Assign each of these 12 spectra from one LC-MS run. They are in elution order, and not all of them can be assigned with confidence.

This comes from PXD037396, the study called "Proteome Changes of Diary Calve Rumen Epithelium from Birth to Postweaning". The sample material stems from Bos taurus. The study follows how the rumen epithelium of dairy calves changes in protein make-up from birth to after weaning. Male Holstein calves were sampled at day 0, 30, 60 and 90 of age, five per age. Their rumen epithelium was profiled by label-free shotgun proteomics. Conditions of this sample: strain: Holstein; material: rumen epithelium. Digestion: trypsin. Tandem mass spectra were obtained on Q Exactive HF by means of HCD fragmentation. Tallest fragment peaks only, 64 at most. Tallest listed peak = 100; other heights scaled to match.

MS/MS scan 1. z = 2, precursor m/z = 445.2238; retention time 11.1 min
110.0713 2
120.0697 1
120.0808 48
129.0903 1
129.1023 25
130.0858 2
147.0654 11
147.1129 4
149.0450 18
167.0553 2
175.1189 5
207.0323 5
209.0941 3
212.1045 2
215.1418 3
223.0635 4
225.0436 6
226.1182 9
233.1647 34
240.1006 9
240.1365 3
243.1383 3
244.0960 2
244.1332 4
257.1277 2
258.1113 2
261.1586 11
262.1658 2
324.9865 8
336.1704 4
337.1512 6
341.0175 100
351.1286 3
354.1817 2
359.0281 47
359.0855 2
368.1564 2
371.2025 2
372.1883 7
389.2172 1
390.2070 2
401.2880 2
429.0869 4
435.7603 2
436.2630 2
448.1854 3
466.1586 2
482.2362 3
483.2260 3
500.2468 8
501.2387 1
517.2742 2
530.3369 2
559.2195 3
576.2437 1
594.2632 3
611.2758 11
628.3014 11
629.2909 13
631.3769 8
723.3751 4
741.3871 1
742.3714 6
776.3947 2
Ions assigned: 120.0808 -> imm(F); 129.1023 -> y1-H2O; 130.0858 -> y1-NH3; 147.1129 -> y1; 226.1182 -> y2-H2O; 233.1647 -> a2; 244.1332 -> y2; 261.1586 -> b2; 372.1883 -> y3; 390.2070 -> b3; 482.2362 -> y4-H2O; 483.2260 -> y4-NH3; 500.2468 -> y4; 501.2387 -> b4-NH3; 611.2758 -> y5-H2O; 628.3014 -> b5-H2O; 629.2909 -> y5; 742.3714 -> y6
Proposed sequence: FLEQQN[Ammonia-loss]K (prob. 70%)

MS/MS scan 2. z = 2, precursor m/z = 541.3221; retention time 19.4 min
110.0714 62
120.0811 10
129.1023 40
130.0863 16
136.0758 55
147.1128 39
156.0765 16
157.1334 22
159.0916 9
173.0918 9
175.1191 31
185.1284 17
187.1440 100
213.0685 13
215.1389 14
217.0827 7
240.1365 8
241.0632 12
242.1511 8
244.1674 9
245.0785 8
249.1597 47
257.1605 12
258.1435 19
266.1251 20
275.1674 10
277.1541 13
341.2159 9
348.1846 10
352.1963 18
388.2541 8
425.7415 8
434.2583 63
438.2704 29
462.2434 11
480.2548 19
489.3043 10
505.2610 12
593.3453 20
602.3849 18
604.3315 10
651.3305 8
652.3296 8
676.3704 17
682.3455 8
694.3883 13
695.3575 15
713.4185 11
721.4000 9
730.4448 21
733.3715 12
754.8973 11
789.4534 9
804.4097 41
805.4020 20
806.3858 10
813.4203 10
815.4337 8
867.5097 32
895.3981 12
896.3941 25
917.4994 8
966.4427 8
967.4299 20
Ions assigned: 110.0714 -> imm(H); 129.1023 -> y1-H2O; 130.0863 -> y1-NH3; 147.1128 -> y1; 187.1440 -> a2; 215.1389 -> b2; 242.1511 -> internal QL; 257.1605 -> y2-H2O; 258.1435 -> y2-NH3; 266.1251 -> internal HQ; 275.1674 -> y2; 352.1963 -> b3; 388.2541 -> y3; 425.7415 -> y7-NH3^2; 434.2583 -> y7^2; 462.2434 -> b4-H2O; 480.2548 -> b4; 489.3043 -> y4; 593.3453 -> b5; 602.3849 -> y5; 676.3704 -> b6-H2O; 694.3883 -> b6; 713.4185 -> y6-NH3; 730.4448 -> y6; 789.4534 -> b7-H2O; 867.5097 -> y7
Proposed sequence: TIHQLTLQK (prob. 99%)
Calculated mass: 1080.6291 Da
Bond coverage: 7 of 8
Protein: Desmoplakin (DSP, E1BKT9)
Species: Bos taurus

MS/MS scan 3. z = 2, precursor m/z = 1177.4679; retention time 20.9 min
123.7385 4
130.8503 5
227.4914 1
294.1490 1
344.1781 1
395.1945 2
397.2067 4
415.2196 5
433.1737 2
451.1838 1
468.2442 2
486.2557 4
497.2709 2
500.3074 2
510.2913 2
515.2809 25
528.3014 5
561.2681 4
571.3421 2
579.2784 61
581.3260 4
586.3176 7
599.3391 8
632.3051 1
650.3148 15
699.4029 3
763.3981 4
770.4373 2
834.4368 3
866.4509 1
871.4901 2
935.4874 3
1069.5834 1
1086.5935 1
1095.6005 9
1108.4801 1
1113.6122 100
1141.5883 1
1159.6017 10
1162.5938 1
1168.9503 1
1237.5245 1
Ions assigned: 1108.4801 -> y10; 1237.5245 -> y11
Proposed sequence: C[Carbamidomethyl]VDGQC[Carbamidomethyl]VC[Carbamidomethyl]HEGFTGPDC[Carbamidomethyl]AQR selected as M+1 (prob. 60%)

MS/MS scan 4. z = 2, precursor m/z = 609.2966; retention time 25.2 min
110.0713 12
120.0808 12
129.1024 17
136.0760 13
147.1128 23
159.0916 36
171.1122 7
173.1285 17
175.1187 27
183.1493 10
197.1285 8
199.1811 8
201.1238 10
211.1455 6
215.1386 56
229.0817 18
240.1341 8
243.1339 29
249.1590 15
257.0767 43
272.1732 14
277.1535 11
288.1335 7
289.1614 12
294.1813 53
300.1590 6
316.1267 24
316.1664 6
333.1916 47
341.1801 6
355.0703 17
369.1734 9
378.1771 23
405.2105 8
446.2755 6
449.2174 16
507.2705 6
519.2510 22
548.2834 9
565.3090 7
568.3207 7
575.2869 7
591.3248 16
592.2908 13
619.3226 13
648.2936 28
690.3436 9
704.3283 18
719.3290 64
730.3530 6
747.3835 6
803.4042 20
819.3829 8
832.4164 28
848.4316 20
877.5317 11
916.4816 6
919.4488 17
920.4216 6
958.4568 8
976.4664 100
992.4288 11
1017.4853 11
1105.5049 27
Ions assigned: 129.1024 -> y1-H2O; 147.1128 -> y1; 201.1238 -> y2-NH3; 229.0817 -> a2; 257.0767 -> b2; 378.1771 -> y3; 449.2174 -> y4; 548.2834 -> y5; 619.3226 -> y6; 730.3530 -> y7-NH3; 747.3835 -> y7; 848.4316 -> y8
Proposed sequence: [Delta:H(2)C(2)]-DDITQAVAC[Carbamidomethyl]AK (prob. 80%)

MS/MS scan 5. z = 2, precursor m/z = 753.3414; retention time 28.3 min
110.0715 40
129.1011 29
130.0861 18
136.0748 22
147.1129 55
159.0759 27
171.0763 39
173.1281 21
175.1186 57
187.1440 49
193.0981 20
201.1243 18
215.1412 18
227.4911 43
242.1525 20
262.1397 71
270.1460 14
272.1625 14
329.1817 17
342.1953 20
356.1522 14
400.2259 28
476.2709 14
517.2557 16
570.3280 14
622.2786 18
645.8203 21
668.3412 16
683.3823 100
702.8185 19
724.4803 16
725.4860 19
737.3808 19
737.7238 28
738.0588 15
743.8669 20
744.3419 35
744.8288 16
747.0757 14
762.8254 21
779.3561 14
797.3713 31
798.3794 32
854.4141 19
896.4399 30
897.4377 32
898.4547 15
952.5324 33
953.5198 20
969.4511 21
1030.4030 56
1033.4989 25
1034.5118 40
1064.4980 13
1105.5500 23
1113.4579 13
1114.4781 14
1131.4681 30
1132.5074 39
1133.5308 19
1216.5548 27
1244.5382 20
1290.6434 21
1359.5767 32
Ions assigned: 129.1011 -> y1-H2O; 130.0861 -> y1-NH3; 136.0748 -> imm(Y); 147.1129 -> y1; 159.0759 -> b2; 262.1397 -> y2; 356.1522 -> b4-H2O; 476.2709 -> y4; 622.2786 -> y10-NH3^2; 702.8185 -> y12^2; 744.3419 -> parent-H2O^2; 744.8288 -> parent-NH3^2; 969.4511 -> y8; 1030.4030 -> b9; 1113.4579 -> b10-H2O; 1131.4681 -> b10; 1132.5074 -> y9; 1244.5382 -> b11; 1359.5767 -> b12
Proposed sequence: TGSQYDIQDTIDK, carrying a sodium ion in place of a proton (+21.982 Da) at an undetermined site (prob. 90%)
Protein: Desmoplakin (DSP, E1BKT9)
Species: Bos taurus

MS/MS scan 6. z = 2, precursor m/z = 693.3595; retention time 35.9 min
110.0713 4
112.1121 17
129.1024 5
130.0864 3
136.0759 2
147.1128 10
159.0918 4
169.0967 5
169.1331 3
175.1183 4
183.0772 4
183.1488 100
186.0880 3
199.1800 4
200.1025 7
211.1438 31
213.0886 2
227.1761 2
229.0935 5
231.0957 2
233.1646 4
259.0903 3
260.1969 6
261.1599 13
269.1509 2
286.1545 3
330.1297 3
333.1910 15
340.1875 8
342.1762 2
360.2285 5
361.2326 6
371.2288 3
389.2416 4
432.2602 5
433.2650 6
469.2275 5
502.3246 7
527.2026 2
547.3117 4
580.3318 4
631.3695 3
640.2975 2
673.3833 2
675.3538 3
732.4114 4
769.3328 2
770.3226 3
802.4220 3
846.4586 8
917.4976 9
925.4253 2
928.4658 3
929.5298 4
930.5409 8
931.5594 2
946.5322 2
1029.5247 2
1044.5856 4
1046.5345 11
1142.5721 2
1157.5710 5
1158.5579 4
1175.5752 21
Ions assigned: 129.1024 -> y1-H2O; 130.0864 -> y1-NH3; 147.1128 -> y1; 183.1488 -> a2; 186.0880 -> internal AN; 211.1438 -> b2; 213.0886 -> internal TE-H2O; 231.0957 -> internal TE; 259.0903 -> internal EE; 260.1969 -> y2; 330.1297 -> internal EEA; 340.1875 -> b3; 371.2288 -> y3-H2O; 389.2416 -> y3; 469.2275 -> b4; 502.3246 -> y4; 631.3695 -> y5; 732.4114 -> y6; 846.4586 -> y7; 917.4976 -> y8; 1029.5247 -> y9-NH3; 1046.5345 -> y9; 1157.5710 -> y10-H2O; 1158.5579 -> y10-NH3; 1175.5752 -> y10
Proposed sequence: [Delta:H(2)C(2)]-ALEEANTELELK (prob. 80%)

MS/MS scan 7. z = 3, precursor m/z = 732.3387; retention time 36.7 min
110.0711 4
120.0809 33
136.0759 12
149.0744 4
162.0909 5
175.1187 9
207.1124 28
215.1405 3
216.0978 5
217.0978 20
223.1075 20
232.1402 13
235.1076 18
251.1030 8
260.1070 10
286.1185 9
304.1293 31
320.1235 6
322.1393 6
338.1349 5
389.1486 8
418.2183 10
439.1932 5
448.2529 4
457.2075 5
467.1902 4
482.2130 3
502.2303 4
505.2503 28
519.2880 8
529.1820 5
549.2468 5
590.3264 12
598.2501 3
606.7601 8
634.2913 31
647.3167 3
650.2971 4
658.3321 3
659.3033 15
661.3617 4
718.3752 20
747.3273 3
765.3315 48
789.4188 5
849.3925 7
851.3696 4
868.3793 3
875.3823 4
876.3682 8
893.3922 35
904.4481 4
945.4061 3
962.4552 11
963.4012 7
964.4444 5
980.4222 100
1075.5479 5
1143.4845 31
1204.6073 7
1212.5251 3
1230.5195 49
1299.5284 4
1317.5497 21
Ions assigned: 120.0809 -> imm(F); 175.1187 -> y1; 448.2529 -> y4; 519.2880 -> y5; 549.2468 -> b5; 590.3264 -> y6; 650.2971 -> y15-H2O^2; 659.3033 -> y15^2; 661.3617 -> y7; 718.3752 -> y8; 789.4188 -> y9; 904.4481 -> y10
Proposed sequence: IGC[Carbamidomethyl]FALSEPGN[Deamidated]GSDAGAAATTAR (prob. 85%)
Calculated mass: 2193.9961 Da
Bond coverage: 10 of 22
Protein: Short-chain specific acyl-CoA dehydrogenase, mitochondrial (ACADS, Q3ZBF6)
Species: Bos taurus

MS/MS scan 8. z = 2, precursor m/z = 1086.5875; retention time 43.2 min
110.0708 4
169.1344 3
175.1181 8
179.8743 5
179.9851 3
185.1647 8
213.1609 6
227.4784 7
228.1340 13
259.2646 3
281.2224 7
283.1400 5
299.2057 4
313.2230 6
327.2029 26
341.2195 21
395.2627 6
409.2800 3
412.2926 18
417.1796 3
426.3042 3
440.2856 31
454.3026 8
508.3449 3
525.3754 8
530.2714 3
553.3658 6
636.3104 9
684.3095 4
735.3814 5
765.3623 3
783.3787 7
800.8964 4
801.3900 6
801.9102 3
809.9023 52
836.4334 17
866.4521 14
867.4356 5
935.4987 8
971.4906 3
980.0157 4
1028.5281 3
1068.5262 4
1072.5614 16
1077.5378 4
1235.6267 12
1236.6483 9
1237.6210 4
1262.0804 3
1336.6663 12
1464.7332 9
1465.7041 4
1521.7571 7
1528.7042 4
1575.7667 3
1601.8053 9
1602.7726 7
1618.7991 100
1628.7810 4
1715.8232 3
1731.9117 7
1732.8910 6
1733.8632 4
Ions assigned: 110.0708 -> imm(H); 175.1181 -> y1; 185.1647 -> a2; 213.1609 -> b2; 228.1340 -> internal IGG; 283.1400 -> internal PGQ; 299.2057 -> a4; 327.2029 -> b4; 341.2195 -> internal IGGL; 412.2926 -> a5; 440.2856 -> b5; 525.3754 -> a6; 553.3658 -> b6; 636.3104 -> y5; 684.3095 -> internal PGQTYH; 735.3814 -> y6; 800.8964 -> y14-H2O^2; 801.3900 -> y14-NH3^2; 809.9023 -> y14^2; 836.4334 -> y7; 866.4521 -> y15^2; 935.4987 -> y8; 971.4906 -> y18-NH3^2; 980.0157 -> y18^2; 1072.5614 -> y9; 1235.6267 -> y10; 1336.6663 -> y11; 1464.7332 -> y12; 1521.7571 -> y13; 1601.8053 -> y14-NH3; 1618.7991 -> y14; 1731.9117 -> y15
Proposed sequence: VIGGLLPGQTYHVTVTC[Carbamidomethyl]SLR selected as M+1 (prob. 99%)
Calculated mass: 2170.1569 Da
Bond coverage: 14 of 19
Protein: Collagen alpha-3(VI) chain (COL6A3, E1BB91)
Species: Bos taurus

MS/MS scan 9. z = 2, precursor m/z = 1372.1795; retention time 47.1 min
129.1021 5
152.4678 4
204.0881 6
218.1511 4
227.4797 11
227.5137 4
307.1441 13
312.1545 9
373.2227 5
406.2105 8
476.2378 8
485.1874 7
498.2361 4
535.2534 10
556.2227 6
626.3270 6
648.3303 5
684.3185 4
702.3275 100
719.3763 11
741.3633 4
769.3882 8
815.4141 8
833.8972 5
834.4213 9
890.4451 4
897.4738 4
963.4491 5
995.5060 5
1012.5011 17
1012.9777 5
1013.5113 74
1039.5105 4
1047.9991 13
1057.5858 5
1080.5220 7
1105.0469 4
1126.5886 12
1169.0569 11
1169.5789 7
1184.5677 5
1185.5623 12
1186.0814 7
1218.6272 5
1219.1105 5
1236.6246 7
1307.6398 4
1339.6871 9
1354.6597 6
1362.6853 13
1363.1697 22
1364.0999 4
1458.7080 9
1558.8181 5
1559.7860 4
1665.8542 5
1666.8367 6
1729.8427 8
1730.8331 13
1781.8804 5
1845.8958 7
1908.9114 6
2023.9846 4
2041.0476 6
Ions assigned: 129.1021 -> y1-H2O; 218.1511 -> y2; 312.1545 -> internal PVD; 476.2378 -> y4; 485.1874 -> internal PEEE; 498.2361 -> internal PVDW; 556.2227 -> internal PEEEA; 626.3270 -> internal PVDWK; 684.3185 -> y6-H2O; 702.3275 -> y6; 769.3882 -> b7; 815.4141 -> y7; 897.4738 -> b8; 995.5060 -> y9-H2O; 1012.5011 -> b9; 1013.5113 -> y9; 1080.5220 -> y19^2; 1126.5886 -> y10; 1184.5677 -> b11; 1185.5623 -> b11 M+1; 1339.6871 -> parent-CH4SO^2; 1362.6853 -> parent-H2O^2; 1363.1697 -> parent-NH3^2; 1558.8181 -> y14; 1665.8542 -> b16-CH4SO; 1729.8427 -> b16; 1730.8331 -> y16; 1781.8804 -> y17-CH4SO; 1845.8958 -> y17; 2023.9846 -> b19-NH3; 2041.0476 -> b19
Proposed sequence: VATPVDWKN[Deamidated]GDSVM[Oxidation]VLPTIPEEEAK selected as M+1 (prob. 90%)
Calculated mass: 2741.3470 Da
Bond coverage: 11 of 24
Protein: Peroxiredoxin-6 (PRDX6, O77834)
Species: Bos taurus

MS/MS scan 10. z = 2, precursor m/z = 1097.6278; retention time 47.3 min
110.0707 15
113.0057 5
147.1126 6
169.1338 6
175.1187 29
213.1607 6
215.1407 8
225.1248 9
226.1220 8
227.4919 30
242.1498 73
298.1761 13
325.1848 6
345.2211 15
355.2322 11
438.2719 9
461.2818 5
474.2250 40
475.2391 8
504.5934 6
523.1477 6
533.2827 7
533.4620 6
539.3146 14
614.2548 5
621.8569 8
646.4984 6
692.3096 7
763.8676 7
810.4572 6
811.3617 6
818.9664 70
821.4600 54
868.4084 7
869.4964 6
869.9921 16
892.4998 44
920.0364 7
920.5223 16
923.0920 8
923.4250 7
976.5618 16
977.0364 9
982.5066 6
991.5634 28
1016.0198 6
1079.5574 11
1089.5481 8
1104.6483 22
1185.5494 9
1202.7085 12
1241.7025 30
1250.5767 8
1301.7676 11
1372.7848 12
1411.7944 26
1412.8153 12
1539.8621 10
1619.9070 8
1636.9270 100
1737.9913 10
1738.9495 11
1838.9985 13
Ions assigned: 110.0707 -> imm(H); 175.1187 -> y1; 213.1607 -> internal LV; 215.1407 -> internal IT; 225.1248 -> b2-NH3; 242.1498 -> b2; 345.2211 -> y3; 355.2322 -> b3; 438.2719 -> b4-H2O; 533.2827 -> internal PGAGLH; 539.3146 -> b5-H2O; 810.4572 -> y16-NH3^2; 818.9664 -> y16^2; 821.4600 -> y7; 869.4964 -> y17^2; 869.9921 -> y17^2 M+1; 892.4998 -> y8; 976.5618 -> y19^2; 991.5634 -> y9; 1104.6483 -> y10; 1202.7085 -> b12; 1241.7025 -> y11; 1301.7676 -> b13; 1372.7848 -> b14; 1411.7944 -> y13; 1539.8621 -> y15; 1619.9070 -> y16-NH3; 1636.9270 -> y16; 1737.9913 -> y17; 1838.9985 -> y18
Proposed sequence: LQITTPGAGLHLVAPHLEGIR selected as M+1 (prob. 99%)
Calculated mass: 2192.2430 Da
Bond coverage: 13 of 20
Protein: Zinc finger protein 185 with LIM domain (ZNF185, A0A3Q1MPD6)
Species: Bos taurus

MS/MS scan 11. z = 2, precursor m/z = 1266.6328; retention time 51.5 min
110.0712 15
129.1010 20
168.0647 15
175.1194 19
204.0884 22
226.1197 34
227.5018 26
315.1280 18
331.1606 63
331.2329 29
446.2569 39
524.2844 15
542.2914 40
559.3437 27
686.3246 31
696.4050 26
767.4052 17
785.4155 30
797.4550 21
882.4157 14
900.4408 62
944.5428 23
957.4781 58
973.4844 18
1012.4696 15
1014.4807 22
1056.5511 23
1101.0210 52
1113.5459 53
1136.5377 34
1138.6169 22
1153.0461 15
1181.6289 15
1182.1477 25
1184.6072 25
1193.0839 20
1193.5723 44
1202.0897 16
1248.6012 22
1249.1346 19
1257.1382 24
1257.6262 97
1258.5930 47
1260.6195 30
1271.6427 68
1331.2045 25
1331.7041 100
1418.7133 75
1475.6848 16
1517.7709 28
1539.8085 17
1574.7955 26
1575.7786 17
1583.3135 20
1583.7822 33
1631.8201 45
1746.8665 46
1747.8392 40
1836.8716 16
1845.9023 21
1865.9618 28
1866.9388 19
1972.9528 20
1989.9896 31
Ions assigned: 110.0712 -> imm(H); 129.1010 -> y1-H2O; 315.1280 -> internal NAE; 331.2329 -> y3; 446.2569 -> y4; 524.2844 -> b5-H2O; 542.2914 -> b5; 559.3437 -> y5; 696.4050 -> y6; 767.4052 -> b8-H2O; 785.4155 -> b8; 797.4550 -> y7; 882.4157 -> b9-H2O; 900.4408 -> b9; 957.4781 -> y8; 1014.4807 -> b10; 1056.5511 -> y9; 1101.0210 -> b20^2; 1113.5459 -> b11; 1136.5377 -> b21^2; 1184.6072 -> y10; 1193.0839 -> b22^2; 1193.5723 -> y22-NH3^2; 1202.0897 -> y22^2; 1257.1382 -> parent-H2O^2; 1257.6262 -> parent-NH3^2; 1260.6195 -> b12; 1271.6427 -> y11; 1418.7133 -> y12; 1475.6848 -> b14; 1517.7709 -> y13; 1574.7955 -> b15; 1631.8201 -> y14; 1746.8665 -> y15; 1845.9023 -> y16; 1972.9528 -> b18; 1989.9896 -> y18
Proposed sequence: KVNAEGSVDNVFSQVC[Carbamidomethyl]THLDALK selected as M+1 (prob. 99%)
Calculated mass: 2530.2486 Da
Bond coverage: 18 of 22
Protein: Adenylate kinase isoenzyme 1 (AK1, P00570)
Species: Bos taurus

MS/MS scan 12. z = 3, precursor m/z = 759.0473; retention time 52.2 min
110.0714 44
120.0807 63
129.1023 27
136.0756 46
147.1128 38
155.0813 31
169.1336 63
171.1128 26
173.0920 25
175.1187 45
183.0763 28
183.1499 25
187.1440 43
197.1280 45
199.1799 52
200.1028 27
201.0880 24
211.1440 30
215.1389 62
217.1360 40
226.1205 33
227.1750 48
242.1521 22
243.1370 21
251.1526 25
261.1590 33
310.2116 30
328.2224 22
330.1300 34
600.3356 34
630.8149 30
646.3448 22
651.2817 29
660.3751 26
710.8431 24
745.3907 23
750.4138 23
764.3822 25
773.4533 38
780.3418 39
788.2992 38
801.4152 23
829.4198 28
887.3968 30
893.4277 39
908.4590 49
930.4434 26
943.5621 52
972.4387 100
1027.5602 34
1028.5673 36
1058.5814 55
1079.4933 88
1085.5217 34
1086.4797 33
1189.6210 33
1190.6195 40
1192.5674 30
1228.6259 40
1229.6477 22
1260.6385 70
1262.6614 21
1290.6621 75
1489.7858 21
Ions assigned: 110.0714 -> imm(H); 120.0807 -> imm(F); 129.1023 -> y1-H2O; 147.1128 -> y1; 173.0920 -> a2; 183.0763 -> b2-H2O; 201.0880 -> b2; 261.1590 -> y3; 330.1300 -> b3; 630.8149 -> y11^2; 710.8431 -> y12^2; 750.4138 -> y7; 1260.6385 -> y11
Proposed sequence: EAELQAVLC[Carbamidomethyl]PEFHTQFLGGK selected as M+1 (prob. 85%)
Calculated mass: 2273.1151 Da
Bond coverage: 7 of 19
Protein: FAST kinase domain-containing protein 4 (TBRG4, Q3SZK4)
Species: Bos taurus